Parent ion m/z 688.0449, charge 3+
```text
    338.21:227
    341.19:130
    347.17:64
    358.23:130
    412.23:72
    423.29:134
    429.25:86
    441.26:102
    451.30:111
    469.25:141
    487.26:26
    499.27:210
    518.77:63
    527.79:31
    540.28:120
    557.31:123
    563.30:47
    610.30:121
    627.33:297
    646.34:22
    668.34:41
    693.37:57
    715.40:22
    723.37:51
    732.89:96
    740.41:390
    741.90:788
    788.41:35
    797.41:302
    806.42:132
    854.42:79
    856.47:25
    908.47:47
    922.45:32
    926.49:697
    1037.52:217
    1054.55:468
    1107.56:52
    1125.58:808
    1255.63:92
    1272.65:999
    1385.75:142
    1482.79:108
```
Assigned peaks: 412.23: y4, 499.27: y5 +S, 627.33: y6 +Q, 740.41: y7 +I, 926.49: y8 +W, 1054.55: y9 +Q, 1125.58: y10 +A, 563.30: y10^2+, 1272.65: y11 +F, 1385.75: y12 +I, 693.37: y12^2+, 1482.79: y13 +P, 741.90: y13^2+, 806.42: y14^2+ +E, 338.21: b3 +[Gln->pyro-Glu]-QIL, 451.30: b4 +I, 610.30: y6-NH3, 723.37: y7-NH3, 908.47: y8-H2O, 1037.52: y9-NH3, 518.77: y9-H2O^2+, 1107.56: y10-H2O, 1255.63: y11-NH3, 732.89: y13-H2O^2+, 797.41: y14-H2O^2+, 347.17: FAQ internal, 429.25: PIFA internal, 487.26: EPIF internal, 557.31: PIFAQ internal
Top candidate: [Gln->pyro-Glu]-QILIEPIFAQWIQSAHGK
Probability: 99%
Monoisotopic mass: 2061.1047 Da; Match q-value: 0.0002; Residues the ladder does not order: Q1-L3, A15-K18

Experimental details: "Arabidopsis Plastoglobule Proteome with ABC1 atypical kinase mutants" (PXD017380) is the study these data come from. Taxon: Arabidopsis thaliana. Recorded for this sample: strain: Col-0; time: 2.5 weeks growth; medium: soil, 16 hour photoperiod. The sample was digested using trypsin. Instrument for these spectra: Q Exactive.